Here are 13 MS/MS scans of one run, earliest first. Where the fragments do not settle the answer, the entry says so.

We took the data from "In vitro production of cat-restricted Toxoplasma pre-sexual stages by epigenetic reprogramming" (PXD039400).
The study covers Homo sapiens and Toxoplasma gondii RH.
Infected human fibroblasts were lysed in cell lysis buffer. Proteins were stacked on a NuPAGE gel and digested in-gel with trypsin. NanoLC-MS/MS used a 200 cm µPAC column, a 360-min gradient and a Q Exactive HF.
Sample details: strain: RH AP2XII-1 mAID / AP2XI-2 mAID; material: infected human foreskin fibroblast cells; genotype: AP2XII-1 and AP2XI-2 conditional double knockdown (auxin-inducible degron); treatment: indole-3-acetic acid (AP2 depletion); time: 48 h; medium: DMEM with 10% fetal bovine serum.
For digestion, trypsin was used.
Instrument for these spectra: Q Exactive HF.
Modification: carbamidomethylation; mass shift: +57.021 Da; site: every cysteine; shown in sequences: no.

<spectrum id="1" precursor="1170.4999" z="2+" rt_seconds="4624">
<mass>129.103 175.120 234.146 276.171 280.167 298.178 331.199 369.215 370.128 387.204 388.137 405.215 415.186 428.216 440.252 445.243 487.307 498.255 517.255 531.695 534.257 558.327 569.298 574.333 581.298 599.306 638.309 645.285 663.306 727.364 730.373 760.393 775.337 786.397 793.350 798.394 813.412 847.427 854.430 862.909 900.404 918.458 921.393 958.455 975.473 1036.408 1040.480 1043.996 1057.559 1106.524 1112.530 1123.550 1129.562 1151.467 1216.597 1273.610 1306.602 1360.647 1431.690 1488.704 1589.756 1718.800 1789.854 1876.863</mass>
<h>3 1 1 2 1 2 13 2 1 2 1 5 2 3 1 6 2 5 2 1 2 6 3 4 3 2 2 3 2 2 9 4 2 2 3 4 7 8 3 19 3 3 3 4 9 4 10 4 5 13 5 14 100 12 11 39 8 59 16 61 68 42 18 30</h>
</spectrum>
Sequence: FKEEEEEDDFYM[Oxidation]GDLNPSK as its M+2 isotope
How sure: strong
Other contenders: none
Calculated monoisotopic mass: 2336.9631 Da
Explained intensity: 13%
Annotation: 129.103 [y1-H2O], 234.146 [y2], 276.171 [b2], 331.199 [y3], 387.204 [b3-H2O], 405.215 [b3], 428.216 [y4-NH3], 445.243 [y4], 534.257 [b4], 558.327 [y5], 645.285 [b5-H2O], 663.306 [b5], 730.373 [y7], 813.412 [y8-CH4SO], 921.393 [b7], 1036.408 [b8], 1040.480 [y9], 1123.550 [y10-CH4SO]

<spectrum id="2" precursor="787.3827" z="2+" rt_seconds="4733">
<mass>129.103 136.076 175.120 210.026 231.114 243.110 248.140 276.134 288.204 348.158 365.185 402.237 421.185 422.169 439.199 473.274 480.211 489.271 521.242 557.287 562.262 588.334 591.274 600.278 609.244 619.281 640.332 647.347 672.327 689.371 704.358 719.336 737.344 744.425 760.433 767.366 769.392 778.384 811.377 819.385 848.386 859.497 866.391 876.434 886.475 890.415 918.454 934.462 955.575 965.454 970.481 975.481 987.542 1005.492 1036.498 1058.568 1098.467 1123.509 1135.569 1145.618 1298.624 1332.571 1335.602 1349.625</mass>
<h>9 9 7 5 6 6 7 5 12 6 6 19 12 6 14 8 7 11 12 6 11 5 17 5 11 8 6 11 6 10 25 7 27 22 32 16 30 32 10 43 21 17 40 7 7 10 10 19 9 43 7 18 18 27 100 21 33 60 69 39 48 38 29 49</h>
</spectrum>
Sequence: QFYVAVEKEDW[Dioxidation]K
How sure: strong
Other contenders: none
Calculated monoisotopic mass: 1572.7460 Da
Explained intensity: 39%
Annotation: 129.103 [y1-H2O], 136.076 [Y immonium], 248.140 [a2], 276.134 [b2], 348.158 [y2-NH3], 365.185 [y2], 421.185 [b3-H2O], 422.169 [b3-NH3], 439.199 [b3], 480.211 [y3], 521.242 [b4-NH3], 609.244 [y4], 719.336 [y5-H2O], 737.344 [y5], 778.384 [prec-H2O++], 848.386 [y6-H2O], 866.391 [y6], 965.454 [y7], 1036.498 [y8], 1135.569 [y9], 1298.624 [y10]

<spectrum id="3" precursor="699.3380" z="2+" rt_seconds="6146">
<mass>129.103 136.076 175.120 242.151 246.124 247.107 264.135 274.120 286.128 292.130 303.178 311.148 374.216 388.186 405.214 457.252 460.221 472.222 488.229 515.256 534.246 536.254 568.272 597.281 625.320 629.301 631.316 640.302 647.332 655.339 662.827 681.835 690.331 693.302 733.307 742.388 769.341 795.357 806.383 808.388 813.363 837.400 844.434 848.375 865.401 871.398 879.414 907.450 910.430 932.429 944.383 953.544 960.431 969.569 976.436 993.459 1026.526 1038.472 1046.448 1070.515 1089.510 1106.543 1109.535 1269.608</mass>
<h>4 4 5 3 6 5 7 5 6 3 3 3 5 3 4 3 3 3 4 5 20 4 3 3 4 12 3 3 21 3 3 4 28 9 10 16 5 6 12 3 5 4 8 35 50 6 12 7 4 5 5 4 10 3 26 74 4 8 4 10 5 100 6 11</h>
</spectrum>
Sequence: QYLQW[Dioxidation]LCAQR
How sure: strong
Other contenders: none
Calculated monoisotopic mass: 1396.6558 Da
Explained intensity: 63%
Annotation: 136.076 [Y immonium], 175.120 [y1], 242.151 [int(LQ)], 264.135 [a2], 274.120 [b2-H2O], 292.130 [b2], 303.178 [y2], 374.216 [y3], 388.186 [b3-NH3], 405.214 [b3], 460.221 [int(LQW[Dioxidation])], 534.246 [y4], 647.332 [y5], 690.331 [prec-H2O++], 848.375 [y6-NH3], 865.401 [y6], 976.436 [y7-NH3], 993.459 [y7], 1089.510 [y8-NH3], 1106.543 [y8], 1269.608 [y9]

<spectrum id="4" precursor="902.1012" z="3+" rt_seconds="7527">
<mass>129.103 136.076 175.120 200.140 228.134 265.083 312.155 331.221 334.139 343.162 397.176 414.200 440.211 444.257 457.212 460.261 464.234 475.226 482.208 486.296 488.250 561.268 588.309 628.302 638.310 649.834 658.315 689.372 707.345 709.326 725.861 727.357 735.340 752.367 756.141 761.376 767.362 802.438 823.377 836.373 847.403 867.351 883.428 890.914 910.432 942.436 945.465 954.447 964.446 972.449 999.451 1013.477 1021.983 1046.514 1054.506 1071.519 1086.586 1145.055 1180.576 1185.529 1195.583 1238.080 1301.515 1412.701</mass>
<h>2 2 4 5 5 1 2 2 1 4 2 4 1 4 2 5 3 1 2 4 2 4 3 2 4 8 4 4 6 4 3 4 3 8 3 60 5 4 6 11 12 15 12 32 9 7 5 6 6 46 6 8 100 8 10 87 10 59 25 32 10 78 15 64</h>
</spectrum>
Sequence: NLDAFVVYSGDAHGSEIPAPSDERR as its M+2 isotope
How sure: very strong
Other contenders: none
Calculated monoisotopic mass: 2701.2732 Da
Explained intensity: 66%
Annotation: 136.076 [Y immonium], 175.120 [y1], 200.140 [a2], 228.134 [b2], 331.221 [y2], 334.139 [int(DAF)], 343.162 [b3], 397.176 [b4-NH3], 414.200 [b4], 460.261 [y3], 464.234 [y8++], 561.268 [b5], 725.861 [y13++], 752.367 [y14-H2O++], 761.376 [y14++], 767.362 [b15++], 847.403 [y16++], 890.914 [y17++], 910.432 [y8-NH3], 972.449 [b19++], 1013.477 [y19-NH3++], 1021.983 [y19++], 1071.519 [y20++], 1145.055 [y21++], 1180.576 [y22++], 1238.080 [y23++]

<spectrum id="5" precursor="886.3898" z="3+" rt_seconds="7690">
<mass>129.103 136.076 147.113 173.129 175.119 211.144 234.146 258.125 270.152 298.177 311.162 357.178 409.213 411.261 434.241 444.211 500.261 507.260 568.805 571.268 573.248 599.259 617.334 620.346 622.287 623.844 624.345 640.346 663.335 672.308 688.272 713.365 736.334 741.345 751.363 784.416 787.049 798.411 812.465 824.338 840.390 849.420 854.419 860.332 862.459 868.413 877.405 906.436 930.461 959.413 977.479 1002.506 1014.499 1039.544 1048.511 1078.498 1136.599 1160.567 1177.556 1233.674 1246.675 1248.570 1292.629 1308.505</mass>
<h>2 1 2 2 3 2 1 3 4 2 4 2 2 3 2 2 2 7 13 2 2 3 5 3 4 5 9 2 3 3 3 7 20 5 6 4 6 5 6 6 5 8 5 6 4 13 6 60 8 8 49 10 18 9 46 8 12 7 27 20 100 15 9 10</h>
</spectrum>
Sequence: SLQDEDGDVDSM[Oxidation]VAEAAGLNDCLSK as its M+2 isotope
How sure: very strong
Other contenders: none
Calculated monoisotopic mass: 2654.1324 Da
Explained intensity: 41%
Annotation: 129.103 [y1-H2O], 147.113 [y1], 173.129 [a2], 234.146 [y2], 357.178 [int(LQD)], 444.211 [b4], 507.260 [y4], 573.248 [b5], 622.287 [y5], 688.272 [b6], 736.334 [y6], 849.420 [y7], 860.332 [b8], 906.436 [y8], 959.413 [b9], 977.479 [y9], 1048.511 [y10], 1177.556 [y11], 1308.505 [b12]

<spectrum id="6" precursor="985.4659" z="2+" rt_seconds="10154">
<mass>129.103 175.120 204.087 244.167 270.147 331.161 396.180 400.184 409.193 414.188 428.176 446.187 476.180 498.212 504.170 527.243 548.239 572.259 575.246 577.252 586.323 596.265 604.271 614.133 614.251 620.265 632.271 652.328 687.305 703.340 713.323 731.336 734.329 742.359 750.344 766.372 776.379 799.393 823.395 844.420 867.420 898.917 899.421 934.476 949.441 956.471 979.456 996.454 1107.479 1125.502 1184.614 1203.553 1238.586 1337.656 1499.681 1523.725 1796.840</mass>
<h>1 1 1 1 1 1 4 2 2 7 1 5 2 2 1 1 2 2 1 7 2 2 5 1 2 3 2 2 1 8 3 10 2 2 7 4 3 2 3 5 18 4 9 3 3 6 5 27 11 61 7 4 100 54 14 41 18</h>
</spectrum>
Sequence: KSDDWVIEETNFCLGR as its M+1 isotope
How sure: very strong
Other contenders: none
Calculated monoisotopic mass: 1967.9047 Da
Explained intensity: 73%
Annotation: 175.120 [y1], 331.161 [b3], 428.176 [b4-H2O], 446.187 [b4], 504.170 [int(SDDW)], 604.271 [a5], 614.251 [b5-H2O], 632.271 [b5], 652.328 [y5], 703.340 [a6], 713.323 [b6-H2O], 731.336 [b6], 766.372 [y6], 844.420 [b7], 867.420 [y7], 996.454 [y8], 1107.479 [y9-H2O], 1125.502 [y9], 1203.553 [b10], 1238.586 [y10], 1337.656 [y11], 1523.725 [y12]

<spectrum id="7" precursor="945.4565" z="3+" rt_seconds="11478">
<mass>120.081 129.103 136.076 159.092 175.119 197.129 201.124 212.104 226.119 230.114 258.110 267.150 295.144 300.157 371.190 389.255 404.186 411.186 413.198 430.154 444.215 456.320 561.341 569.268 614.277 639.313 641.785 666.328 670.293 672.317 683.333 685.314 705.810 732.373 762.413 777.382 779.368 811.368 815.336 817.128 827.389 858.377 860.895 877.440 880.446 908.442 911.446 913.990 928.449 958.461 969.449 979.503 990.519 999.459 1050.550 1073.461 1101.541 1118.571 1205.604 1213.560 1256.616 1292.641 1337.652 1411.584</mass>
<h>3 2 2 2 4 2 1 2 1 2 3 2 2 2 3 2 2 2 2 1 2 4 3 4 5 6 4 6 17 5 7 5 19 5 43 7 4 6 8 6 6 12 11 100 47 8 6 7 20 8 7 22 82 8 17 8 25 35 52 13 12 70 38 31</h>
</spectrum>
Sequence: QELGWFDTHDAGALSSQIDSNTATIR as its M+1 isotope
How sure: strong
Other contenders: none
Calculated monoisotopic mass: 2832.3315 Da
Explained intensity: 61%
Annotation: 120.081 [F immonium], 159.092 [W immonium], 175.119 [y1], 201.124 [int(LS)], 230.114 [a2], 258.110 [b2], 300.157 [int(ELG)], 371.190 [b3], 389.255 [y3], 411.186 [b4-NH3], 561.341 [y5], 641.785 [b11-H2O++], 670.293 [b12-H2O++], 705.810 [b13-H2O++], 762.413 [y7], 858.377 [b16++], 877.440 [y8], 990.519 [y9], 1101.541 [y10-NH3], 1118.571 [y10], 1205.604 [y11], 1292.641 [y12], 1411.584 [b13-NH3]

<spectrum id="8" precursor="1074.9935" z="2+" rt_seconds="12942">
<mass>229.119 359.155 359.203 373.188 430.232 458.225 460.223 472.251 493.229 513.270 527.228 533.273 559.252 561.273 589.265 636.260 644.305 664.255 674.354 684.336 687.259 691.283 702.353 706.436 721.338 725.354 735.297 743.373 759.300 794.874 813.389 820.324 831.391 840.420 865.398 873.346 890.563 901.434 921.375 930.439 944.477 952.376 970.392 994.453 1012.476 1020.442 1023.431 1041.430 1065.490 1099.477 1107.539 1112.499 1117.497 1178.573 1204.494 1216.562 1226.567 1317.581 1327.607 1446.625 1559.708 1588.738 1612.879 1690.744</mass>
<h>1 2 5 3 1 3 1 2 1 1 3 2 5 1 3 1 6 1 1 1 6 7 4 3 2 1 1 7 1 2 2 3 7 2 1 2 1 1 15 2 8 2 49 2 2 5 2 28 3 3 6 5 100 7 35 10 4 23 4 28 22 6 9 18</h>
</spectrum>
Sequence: DKDVMLEIYAPWCGYCK as its M+1 isotope
How sure: very strong
Other contenders: none
Calculated monoisotopic mass: 2146.9526 Da
Explained intensity: 53%
Annotation: 359.155 [b3], 430.232 [a4], 458.225 [b4], 527.228 [y4], 561.273 [a5], 589.265 [b5], 664.255 [int(PWCGY)], 674.354 [a6], 684.336 [b6-H2O], 687.259 [y5], 702.353 [b6], 813.389 [b7-H2O], 831.391 [b7], 873.346 [y6], 944.477 [b8], 970.392 [y7], 1041.430 [y8], 1065.490 [prec-H2O++], 1107.539 [b9], 1178.573 [b10], 1204.494 [y9], 1317.581 [y10], 1446.625 [y11], 1559.708 [y12], 1690.744 [y13]

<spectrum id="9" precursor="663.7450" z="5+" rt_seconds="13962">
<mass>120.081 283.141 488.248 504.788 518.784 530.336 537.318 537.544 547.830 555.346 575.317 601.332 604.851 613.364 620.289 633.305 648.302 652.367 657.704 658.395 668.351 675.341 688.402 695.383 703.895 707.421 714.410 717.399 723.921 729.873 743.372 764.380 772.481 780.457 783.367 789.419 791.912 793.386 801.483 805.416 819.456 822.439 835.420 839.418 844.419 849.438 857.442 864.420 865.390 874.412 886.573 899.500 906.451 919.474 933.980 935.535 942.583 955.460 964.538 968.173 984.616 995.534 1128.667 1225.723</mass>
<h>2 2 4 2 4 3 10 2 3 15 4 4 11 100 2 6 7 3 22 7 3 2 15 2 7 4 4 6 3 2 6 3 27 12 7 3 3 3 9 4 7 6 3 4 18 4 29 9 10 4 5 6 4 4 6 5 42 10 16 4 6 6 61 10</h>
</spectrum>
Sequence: VNAQFALPDRPDFQHIELHIQPVGWEEK as its M+1 isotope
How sure: very weak
Other contenders: none
Annotation: 120.081 [F immonium], 648.302 [y5], 668.351 [y11++], 789.419 [y13++], 844.419 [y7], 849.438 [y14-NH3++], 857.442 [y21+++], 955.460 [y8-NH3]

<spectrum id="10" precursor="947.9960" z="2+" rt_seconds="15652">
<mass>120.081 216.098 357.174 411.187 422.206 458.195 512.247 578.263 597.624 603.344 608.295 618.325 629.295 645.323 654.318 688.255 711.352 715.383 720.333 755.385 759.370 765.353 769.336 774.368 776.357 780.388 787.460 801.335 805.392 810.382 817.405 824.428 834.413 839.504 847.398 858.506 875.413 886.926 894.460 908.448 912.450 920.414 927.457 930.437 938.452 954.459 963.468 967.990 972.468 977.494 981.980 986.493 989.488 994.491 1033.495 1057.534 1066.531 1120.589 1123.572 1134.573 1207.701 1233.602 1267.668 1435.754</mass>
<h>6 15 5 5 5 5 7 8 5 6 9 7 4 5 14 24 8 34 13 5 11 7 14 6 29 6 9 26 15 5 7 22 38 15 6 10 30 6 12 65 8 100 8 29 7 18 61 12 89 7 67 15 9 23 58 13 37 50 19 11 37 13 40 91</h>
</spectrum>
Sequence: SQVGSPAFFDAALQQLSK as its M+1 isotope
How sure: weak
Other contenders: none
Annotation: 120.081 [F immonium], 216.098 [b2], 603.344 [y5], 774.368 [b8], 787.460 [y7], 858.506 [y8], 1120.589 [y10], 1267.668 [y11], 1435.754 [y13]

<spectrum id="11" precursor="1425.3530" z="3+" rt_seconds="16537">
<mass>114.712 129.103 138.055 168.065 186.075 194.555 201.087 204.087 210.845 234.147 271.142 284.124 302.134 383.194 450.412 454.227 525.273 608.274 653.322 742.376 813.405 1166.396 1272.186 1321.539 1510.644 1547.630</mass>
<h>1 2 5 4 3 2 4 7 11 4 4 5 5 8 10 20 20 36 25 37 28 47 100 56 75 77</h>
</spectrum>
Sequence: AETVAAQAAVEVLPAYTFSVSEFPEKDVQVCYYCVDSK as its M+3 isotope
How sure: weak
Other contenders: none
Annotation: 129.103 [y1-H2O], 201.087 [b2], 234.147 [y2], 271.142 [int(AAQ)], 284.124 [b3-H2O], 302.134 [b3], 383.194 [b4-H2O], 454.227 [b5-H2O], 525.273 [b6-H2O], 608.274 [y5], 653.322 [b7-H2O], 742.376 [b8], 813.405 [b9], 1321.539 [y10]

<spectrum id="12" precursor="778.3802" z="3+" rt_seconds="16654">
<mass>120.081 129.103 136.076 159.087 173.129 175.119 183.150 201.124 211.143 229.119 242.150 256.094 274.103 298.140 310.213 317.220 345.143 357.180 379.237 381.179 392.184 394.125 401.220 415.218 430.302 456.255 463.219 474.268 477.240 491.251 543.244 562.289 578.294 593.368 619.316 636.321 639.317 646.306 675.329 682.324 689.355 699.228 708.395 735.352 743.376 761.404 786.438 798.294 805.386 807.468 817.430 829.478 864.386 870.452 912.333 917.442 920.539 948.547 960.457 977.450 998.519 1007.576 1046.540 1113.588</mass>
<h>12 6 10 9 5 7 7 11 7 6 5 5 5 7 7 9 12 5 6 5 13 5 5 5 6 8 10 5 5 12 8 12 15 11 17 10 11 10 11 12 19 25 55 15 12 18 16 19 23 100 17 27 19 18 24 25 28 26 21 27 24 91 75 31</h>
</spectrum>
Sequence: W[Dioxidation]SYDDVNVSDLSLVDYIAVK
How sure: strong
Other contenders: none
Calculated monoisotopic mass: 2332.1111 Da
Explained intensity: 39%
Annotation: 129.103 [y1-H2O], 136.076 [Y immonium], 317.220 [y3], 392.184 [int(DYI)], 394.125 [int(YDD)], 415.218 [int(VSDL)], 430.302 [y4], 463.219 [int(DYIA)], 491.251 [int(LVDY)], 593.368 [y5], 699.228 [b5], 708.395 [y6], 798.294 [b6], 807.468 [y7], 912.333 [b7], 920.539 [y8], 1007.576 [y9]

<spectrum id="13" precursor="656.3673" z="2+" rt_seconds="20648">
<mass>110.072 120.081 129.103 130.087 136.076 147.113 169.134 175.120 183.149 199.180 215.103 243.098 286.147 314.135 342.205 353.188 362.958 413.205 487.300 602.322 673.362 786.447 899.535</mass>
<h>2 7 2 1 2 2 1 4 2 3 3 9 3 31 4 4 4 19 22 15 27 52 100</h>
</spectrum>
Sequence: [Formyl]-DVAVLLADALQR
How sure: strong
Other contenders: none
Calculated monoisotopic mass: 1310.7194 Da
Explained intensity: 90%
Annotation: 175.120 [y1], 215.103 [a2], 243.098 [b2], 286.147 [y2-NH3], 314.135 [b3], 413.205 [b4], 487.300 [y4], 602.322 [y5], 673.362 [y6], 786.447 [y7], 899.535 [y8]